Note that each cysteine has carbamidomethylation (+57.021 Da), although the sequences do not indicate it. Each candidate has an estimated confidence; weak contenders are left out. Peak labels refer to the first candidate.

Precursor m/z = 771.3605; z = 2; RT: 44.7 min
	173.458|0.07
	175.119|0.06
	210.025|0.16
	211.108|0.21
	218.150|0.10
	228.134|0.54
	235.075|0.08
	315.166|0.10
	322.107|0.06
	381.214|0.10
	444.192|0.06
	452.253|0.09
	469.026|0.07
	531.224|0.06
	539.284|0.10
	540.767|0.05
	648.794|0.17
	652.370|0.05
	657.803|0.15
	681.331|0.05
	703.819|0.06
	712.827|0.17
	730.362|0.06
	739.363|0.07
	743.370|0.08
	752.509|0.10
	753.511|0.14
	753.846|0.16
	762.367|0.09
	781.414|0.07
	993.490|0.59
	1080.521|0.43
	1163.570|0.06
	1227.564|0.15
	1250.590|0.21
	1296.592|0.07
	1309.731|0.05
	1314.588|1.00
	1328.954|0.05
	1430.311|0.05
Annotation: y2 at 218.150 | y3 at 381.214 | y4 at 452.253 | y5 at 539.284 | y6 at 652.370 | y7 at 781.414 | y9 at 993.490 | y10 at 1080.521 | y10(2+) at 540.767 | y11 at 1227.564 | y12 at 1314.588 | y12(2+) at 657.803 | b2 at 228.134 | b3 at 315.166 | y12-CH4SO at 1250.590 | y12-H2O at 1296.592 | y12-H2O(2+) at 648.794 | y13-H2O(2+) at 712.827 | b2-NH3 at 211.108 | b4-H2O at 444.192 | b5-H2O at 531.224 | precursor-CH4SO(2+) at 739.363 | precursor-H2O(2+) at 762.367 | internal-SM(ox) at 235.075 | internal-SM(ox)S at 322.107
Sequence: VQSM(ox)SPDELSAYAK
Estimated confidence: secure, 99%
Molecular formula: C65H104N16O25S; Theoretical neutral mass: 1540.7079 Da; Mass error: -1.0 ppm; Bond coverage: 10 of 13; From protein: Pyridoxal 5'-phosphate synthase subunit PdxS (pdxS, Q3ZZB8); Location: 173-186; Species: Dehalococcoides mccartyi; Neutral mass: 1540.706 Da; Residues the ladder does not order: V1-Q2, P6-D7, A13-K14

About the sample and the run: The sample was prepared from Dehalococcoides mccartyi CBDB1. Enzymatic digestion was performed using trypsin.